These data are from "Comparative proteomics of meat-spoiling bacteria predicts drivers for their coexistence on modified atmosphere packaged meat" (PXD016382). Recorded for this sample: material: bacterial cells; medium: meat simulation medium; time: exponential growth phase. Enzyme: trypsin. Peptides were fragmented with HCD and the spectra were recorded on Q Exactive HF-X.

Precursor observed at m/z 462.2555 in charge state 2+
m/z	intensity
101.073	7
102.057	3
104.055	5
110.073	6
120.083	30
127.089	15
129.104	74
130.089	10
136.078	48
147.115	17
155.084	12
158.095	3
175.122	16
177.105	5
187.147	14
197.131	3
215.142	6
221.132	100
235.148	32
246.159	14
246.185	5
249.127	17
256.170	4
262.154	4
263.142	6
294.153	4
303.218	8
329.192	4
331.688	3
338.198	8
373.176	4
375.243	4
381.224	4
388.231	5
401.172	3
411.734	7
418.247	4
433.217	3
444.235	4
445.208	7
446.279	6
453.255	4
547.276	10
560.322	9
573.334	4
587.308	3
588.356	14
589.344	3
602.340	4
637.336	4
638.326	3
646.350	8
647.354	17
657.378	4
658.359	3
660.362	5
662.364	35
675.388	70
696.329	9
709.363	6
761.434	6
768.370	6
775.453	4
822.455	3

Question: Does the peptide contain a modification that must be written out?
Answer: Negative.

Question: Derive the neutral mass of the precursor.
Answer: 922.496 Da. Working: subtract the proton mass 1.00728 from the m/z, then multiply by 2.

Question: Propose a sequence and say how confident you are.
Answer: TFSGLDRK (prob. 0.99)

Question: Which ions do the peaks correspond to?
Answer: 147.115 [y1]; 303.218 [y2]; 418.247 [y3]; 588.356 [y5]; 675.388 [y6]; 338.198 [y6^2]; 822.455 [y7]; 411.734 [y7^2]; 249.127 [b2]; 129.104 [y1-H2O]; 130.089 [y1-NH3]; 657.378 [y6-H2O]; 658.359 [y6-NH3]; 329.192 [y6-H2O^2]; 221.132 [a2]; 453.255 [precursor-H2O^2]; 373.176 [int(SGLD)]; 120.083 [imm(F)]

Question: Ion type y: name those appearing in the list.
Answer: y1, y2, y3, y5, y6 and y7.

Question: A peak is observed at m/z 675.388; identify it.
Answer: The signal at m/z 675.388 corresponds to y6, namely the last 6 residues (SGLDRK), charge 1+.

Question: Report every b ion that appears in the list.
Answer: b2.